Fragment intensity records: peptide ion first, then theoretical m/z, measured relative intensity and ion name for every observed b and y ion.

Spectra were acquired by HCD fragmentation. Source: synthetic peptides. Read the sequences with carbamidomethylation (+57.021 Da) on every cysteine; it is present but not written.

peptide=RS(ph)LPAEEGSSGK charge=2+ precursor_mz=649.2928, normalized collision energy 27
147.113 21 y1+
204.134 41 y2+
291.166 33 y3+
324.107 55 b2+
378.198 12 y4+
435.220 58 y5+
437.191 17 b3+
534.244 3 b4+
564.262 43 y6+
605.281 13 b5+
693.305 14 y7+
734.323 35 b6+
764.342 7 y8+
861.395 100 y9+
863.366 33 b7+
920.387 9 b8+
974.479 34 y10+
1007.419 8 b9+
1094.451 7 b10+
1151.473 17 b11+

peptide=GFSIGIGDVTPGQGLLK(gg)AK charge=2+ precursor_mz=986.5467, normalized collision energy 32
147.113 2 y1+
205.097 8 b2+
218.150 5 y2+
292.129 18 b3+
405.213 2 b4+
460.288 18 y3+
462.235 7 b5+
513.309 5 y9++
563.833 2 y10++
573.372 14 y4+
575.319 2 b6+
686.456 4 y5+
743.477 14 y6+
747.367 2 b8+
784.444 1 y15++
840.986 1 y16++
846.436 1 b9+
871.536 2 y7+
928.557 9 y8+
947.483 1 b10+
1025.610 100 y9+
1126.658 34 y10+
1225.726 12 y11+
1340.753 8 y12+
1397.775 41 y13+
1510.859 5 y14+
1567.880 13 y15+

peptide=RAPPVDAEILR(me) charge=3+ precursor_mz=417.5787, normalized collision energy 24
163.103 17 b3++
189.135 20 y1+
211.629 47 b4++
228.146 38 b2+
261.163 8 b5++
302.219 36 y2+
308.195 4 y5++
318.677 15 b6++
325.198 66 b3+
354.195 7 b7++
415.303 70 y3+
422.251 2 b4+
521.319 39 b5+
544.345 59 y4+
615.382 38 y5+
636.346 67 b6+
707.383 17 b7+
730.409 100 y6+
829.478 6 y7+
836.426 11 b8+